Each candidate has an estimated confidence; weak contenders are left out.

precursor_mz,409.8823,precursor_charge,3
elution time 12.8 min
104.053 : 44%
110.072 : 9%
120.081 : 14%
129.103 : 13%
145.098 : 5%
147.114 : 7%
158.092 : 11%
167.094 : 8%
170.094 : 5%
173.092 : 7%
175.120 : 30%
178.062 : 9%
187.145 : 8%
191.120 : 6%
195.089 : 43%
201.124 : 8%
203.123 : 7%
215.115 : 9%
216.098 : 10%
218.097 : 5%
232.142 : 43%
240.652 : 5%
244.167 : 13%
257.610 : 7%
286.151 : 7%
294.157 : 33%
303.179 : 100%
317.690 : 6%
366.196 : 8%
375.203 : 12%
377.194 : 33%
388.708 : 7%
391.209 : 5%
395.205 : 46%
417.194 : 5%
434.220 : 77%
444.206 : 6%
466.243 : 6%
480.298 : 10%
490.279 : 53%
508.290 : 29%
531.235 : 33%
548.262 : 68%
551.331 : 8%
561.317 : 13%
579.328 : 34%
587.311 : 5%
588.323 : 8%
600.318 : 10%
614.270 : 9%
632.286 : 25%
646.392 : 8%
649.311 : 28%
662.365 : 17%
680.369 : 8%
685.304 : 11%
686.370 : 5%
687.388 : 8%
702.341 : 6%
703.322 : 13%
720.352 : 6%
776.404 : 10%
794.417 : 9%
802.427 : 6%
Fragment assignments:
  175.120 y(1) +R
  232.142 y(2) +G
  303.179 y(3) +A
  434.220 y(4) +M
  548.262 y(5) +N
  649.311 y(6) +T
  720.352 y(7) +A
  195.089 b(2) +GH
  294.157 b(3) +V
  395.205 b(4) +T
  508.290 b(5) +I
  579.328 b(6) +A
  680.369 b(7) +T
  794.417 b(8) +N
  158.092 y(1)-17
  215.115 y(2)-17
  286.151 y(3)-17
  417.194 y(4)-17
  531.235 y(5)-17
  632.286 y(6)-17
  702.341 y(7)-18
  703.322 y(7)-17
  377.194 b(4)-18
  490.279 b(5)-18
  561.317 b(6)-18
  662.365 b(7)-18
  776.404 b(8)-18
  388.708 b(8)-18^2
  167.094 a(2)
  480.298 a(5)
  551.331 a(6)
  145.098 internal AT-28
  173.092 internal AT
  201.124 internal VT
  216.098 internal TN
  104.053 immonium M
  110.072 immonium H
Leading candidate: GHVTIATNMAGR
Confidence: 99%
Modified residues: none
Precursor mass error: +4.9 ppm
Backbone bonds with an ion: 10 of 11
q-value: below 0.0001
Protein's organism: Nitratidesulfovibrio vulgaris
Neutral mass: 1226.625 Da
Stretches of unproven order: G1-H2

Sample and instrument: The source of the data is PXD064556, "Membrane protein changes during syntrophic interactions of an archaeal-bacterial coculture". The study covers Nitratidesulfovibrio vulgaris str. Hildenborough and Methanococcus maripaludis S2. The proteins underwent trypsin digestion. Tandem mass spectra were obtained on Orbitrap Exploris 480 by means of HCD fragmentation.